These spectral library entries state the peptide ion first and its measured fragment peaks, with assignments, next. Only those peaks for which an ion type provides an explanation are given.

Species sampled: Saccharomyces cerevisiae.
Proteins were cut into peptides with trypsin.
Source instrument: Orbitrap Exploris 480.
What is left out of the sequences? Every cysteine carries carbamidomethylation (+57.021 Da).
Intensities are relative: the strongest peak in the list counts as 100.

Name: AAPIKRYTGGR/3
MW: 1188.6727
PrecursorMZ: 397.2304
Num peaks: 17
112.087 7 imm. R-NH3
115.087 31 a(2)
143.081 12 b(2)
158.093 7 y(1)-NH3
175.118 13 y(1)
349.873 71 y(9)^3
355.194 3 y(6)^2
390.213 3 y(4)
410.725 7 y(7)-NH3^2
419.238 43 y(7)^2
475.780 62 y(8)^2
515.795 7 y(9)-NH3^2
524.306 100 y(9)^2
553.266 4 y(5)
559.826 6 y(10)^2
692.339 3 y(6)-NH3
820.448 4 y(7)-NH3
Confidence in the match: 0.99